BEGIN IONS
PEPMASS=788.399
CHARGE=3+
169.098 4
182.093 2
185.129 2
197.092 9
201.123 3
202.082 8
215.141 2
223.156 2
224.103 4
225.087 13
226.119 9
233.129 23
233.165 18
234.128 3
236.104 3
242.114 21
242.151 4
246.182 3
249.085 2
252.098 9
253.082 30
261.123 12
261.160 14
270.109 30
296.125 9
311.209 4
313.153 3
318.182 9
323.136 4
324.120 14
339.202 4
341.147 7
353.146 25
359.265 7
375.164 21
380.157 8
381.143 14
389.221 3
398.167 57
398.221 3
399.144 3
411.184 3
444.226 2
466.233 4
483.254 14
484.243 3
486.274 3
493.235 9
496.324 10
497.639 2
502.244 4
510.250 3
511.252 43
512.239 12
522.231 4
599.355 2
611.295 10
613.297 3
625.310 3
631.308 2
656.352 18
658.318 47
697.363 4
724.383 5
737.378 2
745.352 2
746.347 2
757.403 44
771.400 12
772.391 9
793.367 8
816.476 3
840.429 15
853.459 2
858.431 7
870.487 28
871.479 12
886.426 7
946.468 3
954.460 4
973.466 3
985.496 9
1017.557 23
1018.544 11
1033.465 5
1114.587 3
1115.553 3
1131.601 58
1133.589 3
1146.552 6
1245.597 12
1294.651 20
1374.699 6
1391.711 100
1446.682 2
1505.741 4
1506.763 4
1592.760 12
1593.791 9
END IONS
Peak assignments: 169.098 -> int PA, 201.123 -> int LS, 202.082 -> int SN, 215.141 -> int LT, 226.119 -> int PAG, 233.129 -> int PY-CO, 233.165 -> int LF-CO, 242.114 -> a2, 242.151 -> int AGL, 246.182 -> y2, 252.098 -> b2-H2O, 261.123 -> int PY, 261.160 -> int LF, 270.109 -> b2, 313.153 -> a3, 318.182 -> int GLF, 323.136 -> b3-H2O, 339.202 -> int PAGL, 341.147 -> b3, 359.265 -> y3, 375.164 -> int NPY, 380.157 -> b4-H2O, 389.221 -> int AGLF, 398.167 -> b4, 399.144 -> int TC[Carbamidomethyl]H, 411.184 -> int C[Carbamidomethyl]HL, 483.254 -> a5, 486.274 -> int PAGLF, 493.235 -> b5-H2O, 496.324 -> y4, 510.250 -> int C[Carbamidomethyl]HLV, 511.252 -> b5, 522.231 -> int PYNF, 599.355 -> int PAGLFL, 656.352 -> y5, 658.318 -> b6, 757.403 -> y6, 771.400 -> b7, 840.429 -> b8-H2O, 853.459 -> y7-NH3, 858.431 -> b8, 870.487 -> y7, 954.460 -> b9-H2O, 1017.557 -> y8, 1114.587 -> y9-NH3, 1131.601 -> y9, 1294.651 -> y10, 1374.699 -> y11-NH3, 1391.711 -> y11, 1505.741 -> y12, 1592.760 -> y13
First choice: [Carbamidomethyl]-DPAGLFLSNPYNFLTC[Carbamidomethyl]HLVK
Match confidence: 0.75
Measured neutral mass: 2362.175 Da

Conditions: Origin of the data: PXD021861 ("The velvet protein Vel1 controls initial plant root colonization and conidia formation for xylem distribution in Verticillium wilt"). The sample was taken from Verticillium dahliae JR2. The sample: strain: JR2; material: mycelium; medium: potato dextrose medium; time: 72 h growth; extract: GFP-Trap affinity pull-down. Protease used: trypsin. What were the spectra measured on? Q Exactive HF. Charge deconvolution was applied to those fragments whose charge was readable.